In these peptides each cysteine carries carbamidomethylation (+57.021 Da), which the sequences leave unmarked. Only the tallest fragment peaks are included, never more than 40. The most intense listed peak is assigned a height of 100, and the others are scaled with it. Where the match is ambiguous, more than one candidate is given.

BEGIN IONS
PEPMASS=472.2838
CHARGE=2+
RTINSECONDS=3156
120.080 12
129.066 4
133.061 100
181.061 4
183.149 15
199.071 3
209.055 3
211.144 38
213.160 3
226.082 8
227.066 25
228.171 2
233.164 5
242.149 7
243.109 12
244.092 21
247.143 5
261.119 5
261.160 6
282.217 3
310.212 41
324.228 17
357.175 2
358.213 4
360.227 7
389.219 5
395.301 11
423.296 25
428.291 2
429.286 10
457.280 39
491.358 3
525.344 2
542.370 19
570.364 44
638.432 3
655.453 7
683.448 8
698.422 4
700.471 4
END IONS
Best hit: IPLVFLQN
Assignment confidence: secure, 99%
Alternative assignments: none found
Formula: C46H74N10O11; Calculated monoisotopic mass: 942.5539 Da; Mass error: -0.9 ppm; Intensity explained: 85%; Measured neutral mass: 942.553 Da; Residues the ladder does not order: I1-P2
Assignments: {"133.061": "y1", "570.364": "b5", "310.212": "internal PLV", "457.280": "internal PLVF", "211.144": "b2", "423.296": "b4", "244.092": "y2-NH3", "542.370": "a5", "324.228": "b3", "183.149": "a2", "243.109": "y2-H2O", "120.080": "immonium F", "395.301": "a4", "683.448": "b6", "655.453": "a6", "360.227": "internal LVF", "242.149": "internal LQ", "261.160": "internal FL", "247.143": "internal VF", "261.119": "y2", "233.164": "internal FL-CO", "389.219": "internal FLQ", "698.422": "internal PLVFLQ", "213.160": "internal LV", "357.175": "y3-NH3"}

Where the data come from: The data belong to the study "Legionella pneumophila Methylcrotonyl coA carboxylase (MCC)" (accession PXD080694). Organisms in this study: Legionella pneumophila subsp. pneumophila and Legionella pneumophila subsp. pneumophila str. Philadelphia 1. The sample: strain: Philadelphia 1 (ATCC 33152); extract: StrepXT affinity purification, SDS-PAGE gel band. The enzyme used for digestion was trypsin. Recorded on Orbitrap Exploris 240.